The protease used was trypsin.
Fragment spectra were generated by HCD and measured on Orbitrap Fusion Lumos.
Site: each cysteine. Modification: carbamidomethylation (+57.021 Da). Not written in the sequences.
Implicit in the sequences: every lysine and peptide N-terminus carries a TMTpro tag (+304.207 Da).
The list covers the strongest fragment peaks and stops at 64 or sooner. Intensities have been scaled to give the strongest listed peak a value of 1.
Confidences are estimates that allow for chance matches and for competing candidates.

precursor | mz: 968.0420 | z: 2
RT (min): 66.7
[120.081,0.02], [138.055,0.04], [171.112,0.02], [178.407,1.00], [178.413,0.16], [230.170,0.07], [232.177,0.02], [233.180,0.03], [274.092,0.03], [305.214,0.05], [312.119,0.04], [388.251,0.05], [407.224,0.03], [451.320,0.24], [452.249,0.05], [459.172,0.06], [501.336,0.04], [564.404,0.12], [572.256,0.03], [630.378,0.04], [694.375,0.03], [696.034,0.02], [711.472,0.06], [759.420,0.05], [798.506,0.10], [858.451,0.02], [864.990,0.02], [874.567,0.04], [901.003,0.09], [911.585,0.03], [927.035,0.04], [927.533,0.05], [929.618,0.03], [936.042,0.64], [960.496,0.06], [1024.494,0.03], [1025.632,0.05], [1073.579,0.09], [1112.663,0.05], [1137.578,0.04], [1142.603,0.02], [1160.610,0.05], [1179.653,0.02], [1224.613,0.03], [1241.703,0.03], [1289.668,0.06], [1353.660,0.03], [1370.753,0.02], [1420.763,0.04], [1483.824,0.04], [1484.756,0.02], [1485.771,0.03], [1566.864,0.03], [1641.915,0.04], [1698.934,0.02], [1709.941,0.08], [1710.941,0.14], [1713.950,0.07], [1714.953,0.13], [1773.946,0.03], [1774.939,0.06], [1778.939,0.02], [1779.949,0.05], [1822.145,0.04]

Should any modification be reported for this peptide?
Yes, it has oxidation on M1.

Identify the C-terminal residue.
Lysine [K].

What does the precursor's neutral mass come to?
1934.069 Da. Working: subtract the proton mass 1.00728 from the m/z, then multiply by 2.

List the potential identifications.
M(ox)LEESNLSFLK (0.99)

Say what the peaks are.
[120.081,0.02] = imm. F, [138.055,0.04] = ?, [171.112,0.02] = ?, [178.407,1.00] = ?, [178.413,0.16] = ?, [230.170,0.07] = ?, [232.177,0.02] = ?, [233.180,0.03] = ?, [274.092,0.03] = ?, [305.214,0.05] = whole tag, [312.119,0.04] = ?, [388.251,0.05] = ?, [407.224,0.03] = ?, [451.320,0.24] = y1, [452.249,0.05] = b1, [459.172,0.06] = ?, [501.336,0.04] = b2-CH4SO, [564.404,0.12] = y2, [572.256,0.03] = ?, [630.378,0.04] = b3-CH4SO, [694.375,0.03] = b3, [696.034,0.02] = ?, [711.472,0.06] = y3, [759.420,0.05] = b4-CH4SO, [798.506,0.10] = y4, [858.451,0.02] = ?, [864.990,0.02] = ?, [874.567,0.04] = ?, [901.003,0.09] = ?, [911.585,0.03] = y5, [927.035,0.04] = ?, [927.533,0.05] = ?, [929.618,0.03] = ?, [936.042,0.64] = parent-CH4SO^2, [960.496,0.06] = b6-CH4SO, [1024.494,0.03] = b6, [1025.632,0.05] = y6, [1073.579,0.09] = b7-CH4SO, [1112.663,0.05] = y7, [1137.578,0.04] = b7, [1142.603,0.02] = ?, [1160.610,0.05] = b8-CH4SO, [1179.653,0.02] = ?, [1224.613,0.03] = b8, [1241.703,0.03] = y8, [1289.668,0.06] = ?, [1353.660,0.03] = b9-H2O, [1370.753,0.02] = y9, [1420.763,0.04] = b10-CH4SO, [1483.824,0.04] = y10, [1484.756,0.02] = b10, [1485.771,0.03] = b10 13C, [1566.864,0.03] = ?, [1641.915,0.04] = ?, [1698.934,0.02] = ?, [1709.941,0.08] = ?, [1710.941,0.14] = ?, [1713.950,0.07] = ?, [1714.953,0.13] = ?, [1773.946,0.03] = ?, [1774.939,0.06] = ?, [1778.939,0.02] = ?, [1779.949,0.05] = ?, [1822.145,0.04] = ?

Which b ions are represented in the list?
b1, b3, b6, b7, b8 and b10.

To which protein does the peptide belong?
Caspase-8 (CASP8, Q14790), residues 53 to 63.